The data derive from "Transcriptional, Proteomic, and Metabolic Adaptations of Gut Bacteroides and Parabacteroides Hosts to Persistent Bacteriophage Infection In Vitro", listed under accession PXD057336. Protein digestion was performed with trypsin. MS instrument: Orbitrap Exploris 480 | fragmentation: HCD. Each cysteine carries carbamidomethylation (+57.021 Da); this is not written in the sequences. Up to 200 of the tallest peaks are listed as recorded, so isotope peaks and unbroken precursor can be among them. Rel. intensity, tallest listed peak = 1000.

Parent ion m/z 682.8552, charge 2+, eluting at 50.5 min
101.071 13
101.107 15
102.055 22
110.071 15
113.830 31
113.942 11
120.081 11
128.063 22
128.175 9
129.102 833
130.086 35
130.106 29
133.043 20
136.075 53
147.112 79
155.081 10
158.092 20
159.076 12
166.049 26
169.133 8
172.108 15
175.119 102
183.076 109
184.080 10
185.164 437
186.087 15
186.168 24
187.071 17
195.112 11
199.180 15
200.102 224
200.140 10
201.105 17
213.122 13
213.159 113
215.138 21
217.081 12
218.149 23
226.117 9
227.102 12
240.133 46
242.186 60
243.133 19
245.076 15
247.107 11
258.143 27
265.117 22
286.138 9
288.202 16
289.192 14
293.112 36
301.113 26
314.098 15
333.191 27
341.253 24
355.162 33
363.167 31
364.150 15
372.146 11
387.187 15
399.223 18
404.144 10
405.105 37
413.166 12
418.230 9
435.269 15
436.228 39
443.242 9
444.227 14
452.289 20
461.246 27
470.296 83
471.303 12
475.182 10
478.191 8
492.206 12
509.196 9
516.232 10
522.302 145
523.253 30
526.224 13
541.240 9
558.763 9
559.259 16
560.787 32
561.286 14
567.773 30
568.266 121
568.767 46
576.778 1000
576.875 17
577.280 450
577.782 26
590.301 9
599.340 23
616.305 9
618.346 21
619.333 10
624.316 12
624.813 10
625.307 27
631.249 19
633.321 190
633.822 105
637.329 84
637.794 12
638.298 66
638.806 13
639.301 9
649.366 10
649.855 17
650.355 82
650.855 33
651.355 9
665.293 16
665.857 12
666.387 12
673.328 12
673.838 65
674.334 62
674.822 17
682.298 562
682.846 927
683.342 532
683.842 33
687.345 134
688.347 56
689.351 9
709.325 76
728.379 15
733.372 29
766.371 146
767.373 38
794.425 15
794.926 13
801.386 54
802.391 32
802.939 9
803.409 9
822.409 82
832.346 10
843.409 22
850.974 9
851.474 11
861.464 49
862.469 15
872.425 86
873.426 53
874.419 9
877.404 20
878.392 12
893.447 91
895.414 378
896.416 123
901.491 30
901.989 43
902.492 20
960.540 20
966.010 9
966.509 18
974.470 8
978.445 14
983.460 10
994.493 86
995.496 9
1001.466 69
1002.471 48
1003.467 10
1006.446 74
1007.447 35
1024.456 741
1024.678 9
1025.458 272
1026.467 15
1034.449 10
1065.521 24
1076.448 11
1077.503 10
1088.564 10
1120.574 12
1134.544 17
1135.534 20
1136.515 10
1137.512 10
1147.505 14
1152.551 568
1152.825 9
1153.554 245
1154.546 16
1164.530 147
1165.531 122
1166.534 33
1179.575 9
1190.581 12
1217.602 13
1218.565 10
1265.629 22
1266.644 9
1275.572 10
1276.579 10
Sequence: VIKEEEDSFLR
How sure: 0.99
Also possible: none
Modifications: none | Molecular formula: C60H97N15O21 | Calculated monoisotopic mass: 1363.6983 Da | Precursor mass error: -1.8 ppm | Intensity explained: 48% | Bonds covered: 10 of 10 | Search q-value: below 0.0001 | Precursor neutral mass: 1363.696 Da | Residues whose order the peaks leave open: none
Peak labels: 175.12 -> y1; 288.20 -> y2; 435.27 -> y3; 522.30 -> y4; 637.33 -> y5; 766.37 -> y6; 895.41 -> y7; 1024.46 -> y8; 1152.55 -> y9; 576.78 -> y9²⁺; 1265.63 -> y10; 633.32 -> y10²⁺; 213.16 -> b2; 341.25 -> b3; 470.30 -> b4; 599.34 -> b5; 728.38 -> b6; 843.41 -> b7; 1077.50 -> b9; 1190.58 -> b10; 158.09 -> y1-NH3; 877.40 -> y7-H2O; 878.39 -> y7-NH3; 1006.45 -> y8-H2O; 1134.54 -> y9-H2O; 1135.53 -> y9-NH3; 567.77 -> y9-H2O²⁺; 568.27 -> y9-NH3²⁺; 624.32 -> y10-H2O²⁺; 452.29 -> b4-H2O; 185.16 -> a2; 217.08 -> int ED-CO; 240.13 -> int KE-H2O; 242.19 -> int IK; 245.08 -> int ED; 258.14 -> int KE; 387.19 -> int KEE; 516.23 -> int KEEE; 101.11 -> imm(K); 102.06 -> imm(E); 120.08 -> imm(F); 186.17 -> a2 isotope; 471.30 -> b4 isotope; 568.77 -> y9-NH3²⁺ isotope; 577.28 -> y9²⁺ isotope; 577.78 -> y9²⁺ 2nd isotope; 624.81 -> y10-H2O²⁺ isotope; 633.82 -> y10²⁺ isotope; 767.37 -> y6 isotope; 896.42 -> y7 isotope; 1007.45 -> y8-H2O isotope; 1025.46 -> y8 isotope; 1026.47 -> y8 2nd isotope; 1153.55 -> y9 isotope
Apparently also in the isolation window: AQYEANPEQWK (2+), giving 147.11 -> y1; 200.10 -> b2; 333.19 -> y2; 363.17 -> b3; 492.21 -> b4; 687.35 -> y5; 801.39 -> y6; 872.43 -> y7; 1001.47 -> y8; 1164.53 -> y9